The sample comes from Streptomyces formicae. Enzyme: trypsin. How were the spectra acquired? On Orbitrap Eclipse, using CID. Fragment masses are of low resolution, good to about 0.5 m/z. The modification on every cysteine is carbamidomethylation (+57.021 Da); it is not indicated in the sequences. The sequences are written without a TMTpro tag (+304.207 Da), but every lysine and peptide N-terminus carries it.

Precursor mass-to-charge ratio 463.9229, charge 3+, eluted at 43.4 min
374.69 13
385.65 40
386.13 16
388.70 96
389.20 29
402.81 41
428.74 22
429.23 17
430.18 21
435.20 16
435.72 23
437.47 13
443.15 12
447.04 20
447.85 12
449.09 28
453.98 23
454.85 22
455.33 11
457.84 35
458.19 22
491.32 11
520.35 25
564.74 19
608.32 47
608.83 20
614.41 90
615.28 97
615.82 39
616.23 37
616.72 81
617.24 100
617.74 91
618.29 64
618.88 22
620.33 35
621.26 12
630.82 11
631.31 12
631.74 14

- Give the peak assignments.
  m/z 430.18: y4+
m/z 614.41: y6+ +PS
m/z 385.65: y7++ +R
m/z 491.32: b1+ +W
m/z 620.33: b2+ +E
m/z 388.70: b3++ +R
m/z 437.47: b4++ +P
m/z 608.32: b8++
m/z 458.19: precursor-H2O+++
m/z 621.26: b2+ isotope

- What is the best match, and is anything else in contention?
  WERPSPASR (99%)

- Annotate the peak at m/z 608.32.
  The m/z 608.32 peak is b8++, meaning the first 8 residues (WERPSPAS), charge 2+.

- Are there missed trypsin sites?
  Count: 0.

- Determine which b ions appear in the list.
  b1, b2, b3, b4 and b8.

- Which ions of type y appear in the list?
  y4, y6 and y7.